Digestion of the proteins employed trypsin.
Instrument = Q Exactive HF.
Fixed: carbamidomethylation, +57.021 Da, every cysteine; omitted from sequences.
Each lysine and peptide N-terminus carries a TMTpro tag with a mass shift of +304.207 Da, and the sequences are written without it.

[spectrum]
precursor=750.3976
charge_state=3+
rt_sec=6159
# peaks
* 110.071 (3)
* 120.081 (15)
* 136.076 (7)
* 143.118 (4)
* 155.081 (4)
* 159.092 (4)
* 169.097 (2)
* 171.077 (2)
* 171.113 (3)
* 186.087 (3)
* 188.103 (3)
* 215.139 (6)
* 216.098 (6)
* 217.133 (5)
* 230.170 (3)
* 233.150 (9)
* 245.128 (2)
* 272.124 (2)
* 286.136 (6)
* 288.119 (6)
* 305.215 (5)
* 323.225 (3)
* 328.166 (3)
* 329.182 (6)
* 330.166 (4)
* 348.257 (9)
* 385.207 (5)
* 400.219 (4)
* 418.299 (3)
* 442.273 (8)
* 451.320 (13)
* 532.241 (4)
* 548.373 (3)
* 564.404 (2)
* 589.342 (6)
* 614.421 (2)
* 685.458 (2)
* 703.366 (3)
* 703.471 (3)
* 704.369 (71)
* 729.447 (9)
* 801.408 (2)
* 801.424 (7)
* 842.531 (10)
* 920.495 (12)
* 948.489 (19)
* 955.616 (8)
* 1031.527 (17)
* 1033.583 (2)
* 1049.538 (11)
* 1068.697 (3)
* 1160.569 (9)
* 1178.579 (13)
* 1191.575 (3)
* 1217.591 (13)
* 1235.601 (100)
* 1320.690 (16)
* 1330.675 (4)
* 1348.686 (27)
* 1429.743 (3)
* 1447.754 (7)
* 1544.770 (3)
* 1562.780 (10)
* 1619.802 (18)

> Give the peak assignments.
{"y(2) +TL": 233.150, "b(1) +H": 442.273, "b(2) +F": 589.342, "b(3) +D": 704.369, "b(4) +P": 801.424, "b(5) +F": 948.489, "b(6) +T": 1049.538, "b(7) +E": 1178.579, "b(8) +G": 1235.601, "b(9) +I": 1348.686, "b(10) +V": 1447.754, "b(11) +D": 1562.780, "b(12) +G": 1619.802, "y(2)-18": 215.139, "y(3)-18": 329.182, "y(3)-17": 330.166, "y(4)-18": 400.219, "b(6)-18": 1031.527, "b(7)-18": 1160.569, "b(8)-18": 1217.591, "b(9)-18": 1330.675, "b(10)-18": 1429.743, "b(11)-18": 1544.770, "a(5)": 920.495, "a(9)": 1320.690, "internal-GI-28": 143.118, "internal-GI": 171.113, "internal-AN": 186.087, "internal-NT-28": 188.103, "internal-NT": 216.098, "internal-PF-28": 217.133, "internal-PF": 245.128, "internal-VDG": 272.124, "internal-TEG": 288.119, "internal-GIVD": 385.207, "internal-PFTEG": 532.241, "immonium H": 110.071, "immonium F": 120.081, "tag ion": 305.215}

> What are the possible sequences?
  HFDPFTEGIVDGIVANTL	firm, 99%

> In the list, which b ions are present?
b1, b2, b3, b4, b5, b6, b7, b8, b9, b10, b11 and b12.

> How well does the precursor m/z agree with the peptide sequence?
The error is +0.4 ppm, given a calculated m/z of 750.3973.

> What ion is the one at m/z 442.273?
The peak at m/z 442.273 is assigned to b(1), which represents the first residue (H), charge 1+.